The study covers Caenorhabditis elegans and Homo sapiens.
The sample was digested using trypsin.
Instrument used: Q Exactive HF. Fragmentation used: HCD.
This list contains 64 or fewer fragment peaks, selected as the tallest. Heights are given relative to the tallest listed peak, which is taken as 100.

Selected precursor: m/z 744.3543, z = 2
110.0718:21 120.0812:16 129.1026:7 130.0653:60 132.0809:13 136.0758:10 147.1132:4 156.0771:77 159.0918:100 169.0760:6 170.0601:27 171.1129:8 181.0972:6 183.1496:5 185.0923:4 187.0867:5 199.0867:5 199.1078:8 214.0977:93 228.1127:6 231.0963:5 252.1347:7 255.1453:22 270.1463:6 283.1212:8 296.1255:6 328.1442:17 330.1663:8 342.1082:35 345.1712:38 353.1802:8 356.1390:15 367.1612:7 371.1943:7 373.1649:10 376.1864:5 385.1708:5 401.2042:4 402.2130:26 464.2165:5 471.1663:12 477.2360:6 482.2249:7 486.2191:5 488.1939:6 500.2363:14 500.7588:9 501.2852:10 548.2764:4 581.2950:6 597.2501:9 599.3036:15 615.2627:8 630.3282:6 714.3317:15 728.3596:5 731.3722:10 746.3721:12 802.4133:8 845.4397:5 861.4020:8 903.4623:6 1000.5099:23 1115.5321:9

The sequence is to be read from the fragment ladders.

For the precursor at m/z 744.3543 in charge state 2+, the neutral mass is 1486.694 Da.

y-ion series, C-terminus onward, starting at 19.018 (water plus a proton):
y1 156.0771: +137.0593 = H
y2 255.1453: +99.0682 = V
y3 402.2130: +147.0677 = F
y4 501.2852: +99.0722 = V
y5 630.3282: +129.0430 = E
y6 731.3722: +101.0440 = T
y7 802.4133: +71.0411 = A
y8 903.4623: +101.0490 = T
y9 1000.5099: +97.0476 = P
y10 1115.5321: +115.0222 = D
Between the last y ion and the whole peptide (MH+): 372.17 = tentatively W + W

Take a proton (1.007) as the start and read the b series from the N-terminus:
b2 373.1649: +372.1576 = tentatively W + W
b3 488.1939: +115.0290 = D

Reading, N- to C-terminus: (372.1576 Da)DPTATEVFVH (unresolved stretches are given as masses).

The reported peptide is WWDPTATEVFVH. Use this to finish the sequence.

372.1576 Da is WW, whose residues add up to 372.159.
Peptide mass: 1486.688 Da (calculated).

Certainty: confident
Fragment annotation: 110.0718 -> H immonium; 120.0812 -> F immonium; 156.0771 -> y1; 159.0918 -> W immonium; 171.1129 -> PT-CO internal; 181.0972 -> PT-H2O internal; 199.1078 -> PT internal; 231.0963 -> TE internal; 252.1347 -> PTA-H2O internal; 255.1453 -> y2; 270.1463 -> PTA internal; 330.1663 -> TEV internal; 345.1712 -> a2; 371.1943 -> PTAT internal; 373.1649 -> b2; 376.1864 -> EVF internal; 385.1708 -> DPTA internal; 401.2042 -> ATEV internal; 402.2130 -> y3; 477.2360 -> TEVF internal; 488.1939 -> b3; 500.2363 -> PTATE internal; 500.7588 -> y9²⁺; 501.2852 -> y4; 599.3036 -> PTATEV internal; 630.3282 -> y5; 731.3722 -> y6; 802.4133 -> y7; 903.4623 -> y8; 1000.5099 -> y9; 1115.5321 -> y10